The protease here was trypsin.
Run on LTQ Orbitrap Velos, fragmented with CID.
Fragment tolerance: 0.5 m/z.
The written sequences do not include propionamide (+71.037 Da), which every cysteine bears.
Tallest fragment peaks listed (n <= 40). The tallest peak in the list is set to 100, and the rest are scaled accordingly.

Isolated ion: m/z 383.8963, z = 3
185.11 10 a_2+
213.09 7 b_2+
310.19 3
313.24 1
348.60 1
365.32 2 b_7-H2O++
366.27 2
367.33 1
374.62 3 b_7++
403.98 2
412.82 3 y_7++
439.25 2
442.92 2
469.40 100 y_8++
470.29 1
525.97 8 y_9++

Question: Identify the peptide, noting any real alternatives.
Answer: VILQVGHVER, probability 99%

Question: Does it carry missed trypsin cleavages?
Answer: Zero.

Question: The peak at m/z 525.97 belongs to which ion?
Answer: m/z 525.97, ion y_9++, the last 9 residues (ILQVGHVER), charge 2+.

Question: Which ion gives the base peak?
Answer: Assignment for m/z 469.40: y_8++, i.e. the last 8 residues (LQVGHVER), charge 2+.

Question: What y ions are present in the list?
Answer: y7, y8 and y9.